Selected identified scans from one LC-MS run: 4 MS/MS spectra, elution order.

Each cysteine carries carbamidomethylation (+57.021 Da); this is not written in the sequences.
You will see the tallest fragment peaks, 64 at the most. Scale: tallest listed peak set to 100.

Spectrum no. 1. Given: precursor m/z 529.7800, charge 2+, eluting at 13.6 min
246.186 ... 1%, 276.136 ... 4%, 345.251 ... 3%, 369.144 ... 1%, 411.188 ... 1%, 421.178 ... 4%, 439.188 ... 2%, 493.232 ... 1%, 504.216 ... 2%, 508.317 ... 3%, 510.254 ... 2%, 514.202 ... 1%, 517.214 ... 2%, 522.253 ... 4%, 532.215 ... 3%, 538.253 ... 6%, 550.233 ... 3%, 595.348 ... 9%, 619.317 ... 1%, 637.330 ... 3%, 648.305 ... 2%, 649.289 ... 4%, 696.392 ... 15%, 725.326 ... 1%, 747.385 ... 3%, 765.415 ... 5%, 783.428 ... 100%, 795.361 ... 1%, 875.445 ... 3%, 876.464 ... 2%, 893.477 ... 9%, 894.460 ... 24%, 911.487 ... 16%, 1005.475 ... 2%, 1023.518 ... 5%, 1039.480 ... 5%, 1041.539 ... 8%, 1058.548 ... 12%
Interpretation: FQSTSYVVK, probability 0.99
Backbone bonds with an ion: 6 of 8 | Residues the ladder does not order: V7-K9
Marked peaks: 345.251: y3, 508.317: y4, 595.348: y5, 696.392: y6, 783.428: y7, 911.487: y8, 276.136: b2, 765.415: y7-H2O, 893.477: y8-H2O, 894.460: y8-NH3, 439.188: internal STSY

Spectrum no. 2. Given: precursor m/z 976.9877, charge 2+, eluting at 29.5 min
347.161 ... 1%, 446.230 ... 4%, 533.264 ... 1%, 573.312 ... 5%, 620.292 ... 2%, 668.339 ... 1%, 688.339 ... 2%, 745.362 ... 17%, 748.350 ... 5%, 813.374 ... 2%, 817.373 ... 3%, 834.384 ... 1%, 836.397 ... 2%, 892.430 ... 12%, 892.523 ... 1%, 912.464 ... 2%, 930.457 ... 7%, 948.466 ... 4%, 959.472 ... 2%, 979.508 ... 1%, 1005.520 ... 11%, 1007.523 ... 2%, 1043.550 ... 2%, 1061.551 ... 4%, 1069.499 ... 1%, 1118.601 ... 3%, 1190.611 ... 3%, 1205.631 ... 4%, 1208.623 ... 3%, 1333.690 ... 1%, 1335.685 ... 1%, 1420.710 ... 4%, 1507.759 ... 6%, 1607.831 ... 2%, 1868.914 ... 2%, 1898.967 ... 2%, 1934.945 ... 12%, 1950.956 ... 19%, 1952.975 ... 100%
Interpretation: TSSAVSSQSILFGDGNNLR, probability 0.99
Backbone bonds with an ion: 11 of 18 | Residues the ladder does not order: T1-A4, G15-R19
Marked peaks: 573.312: y5, 688.339: y6, 745.362: y7, 892.430: y8, 1005.520: y9, 1118.601: y10, 1205.631: y11, 1333.690: y12, 1507.759: y14, 347.161: b4, 446.230: b5, 533.264: b6, 620.292: b7, 748.350: b8, 948.466: b10, 1061.551: b11, 1208.623: b12, 817.373: b9-H2O, 930.457: b10-H2O, 1043.550: b11-H2O, 1190.611: b12-H2O, 1952.975: prec

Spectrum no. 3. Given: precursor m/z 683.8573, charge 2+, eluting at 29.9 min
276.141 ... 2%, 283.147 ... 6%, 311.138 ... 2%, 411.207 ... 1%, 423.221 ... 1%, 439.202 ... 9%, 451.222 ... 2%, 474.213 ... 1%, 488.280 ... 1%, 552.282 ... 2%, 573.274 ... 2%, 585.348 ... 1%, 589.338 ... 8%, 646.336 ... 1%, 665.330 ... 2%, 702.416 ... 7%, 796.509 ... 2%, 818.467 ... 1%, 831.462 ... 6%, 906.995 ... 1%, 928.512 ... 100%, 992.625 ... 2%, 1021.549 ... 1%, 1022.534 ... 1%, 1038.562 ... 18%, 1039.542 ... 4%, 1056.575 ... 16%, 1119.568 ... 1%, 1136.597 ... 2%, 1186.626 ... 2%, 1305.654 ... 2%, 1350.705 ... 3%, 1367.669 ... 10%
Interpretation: YFQPELTLEAR, probability 0.99
Backbone bonds with an ion: 6 of 10 | Residues the ladder does not order: Y1-F2, L8-R11
Marked peaks: 488.280: y4, 589.338: y5, 702.416: y6, 831.462: y7, 928.512: y8, 1056.575: y9, 311.138: b2, 439.202: b3, 1038.562: y9-H2O, 1039.542: y9-NH3, 1186.626: y10-NH3, 283.147: a2, 411.207: a3

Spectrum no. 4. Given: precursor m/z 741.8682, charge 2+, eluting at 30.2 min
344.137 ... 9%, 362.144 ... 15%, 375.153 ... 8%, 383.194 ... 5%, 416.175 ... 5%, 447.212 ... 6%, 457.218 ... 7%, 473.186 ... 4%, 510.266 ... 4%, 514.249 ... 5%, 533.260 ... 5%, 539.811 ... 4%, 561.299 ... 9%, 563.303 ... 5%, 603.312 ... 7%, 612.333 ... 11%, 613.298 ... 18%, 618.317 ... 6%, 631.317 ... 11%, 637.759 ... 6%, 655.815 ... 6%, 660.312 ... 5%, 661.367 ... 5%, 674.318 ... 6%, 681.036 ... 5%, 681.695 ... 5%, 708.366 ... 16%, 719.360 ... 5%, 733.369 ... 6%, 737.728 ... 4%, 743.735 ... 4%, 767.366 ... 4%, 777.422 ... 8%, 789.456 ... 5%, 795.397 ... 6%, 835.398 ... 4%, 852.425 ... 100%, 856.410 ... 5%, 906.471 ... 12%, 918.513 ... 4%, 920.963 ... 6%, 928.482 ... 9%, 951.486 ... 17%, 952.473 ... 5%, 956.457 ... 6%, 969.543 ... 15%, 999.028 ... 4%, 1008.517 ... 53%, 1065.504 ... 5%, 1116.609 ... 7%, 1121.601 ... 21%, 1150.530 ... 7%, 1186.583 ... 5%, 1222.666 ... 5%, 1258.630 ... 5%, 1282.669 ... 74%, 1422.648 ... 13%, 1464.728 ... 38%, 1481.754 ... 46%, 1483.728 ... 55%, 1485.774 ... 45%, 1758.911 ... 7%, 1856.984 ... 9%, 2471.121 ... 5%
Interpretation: METLGVGSFDTVAR, probability 0.99
Backbone bonds with an ion: 8 of 13 | Residues the ladder does not order: M1-E2, D10-R14
Marked peaks: 561.299: y5, 708.366: y6, 795.397: y7, 852.425: y8, 951.486: y9, 1008.517: y10, 1121.601: y11, 1222.666: y12, 362.144: b3, 631.317: b6, 835.398: y8-NH3, 603.312: y12-NH3++, 457.218: b4-H2O, 613.298: b6-H2O, 733.369: prec-NH3++

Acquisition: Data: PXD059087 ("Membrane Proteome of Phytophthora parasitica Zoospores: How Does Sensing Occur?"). Source organism: Phytophthora nicotianae. The sample: material: zoospore flagella membrane fraction; time: zoospore stage; medium: V8 liquid medium, then 2% water agar for 7 days, zoospores released in water; extract: membrane-enriched (Mem-PER), SDS-PAGE gel band in-gel tryptic digest. The digestion used trypsin. The mass spectrometer was timsTOF Pro.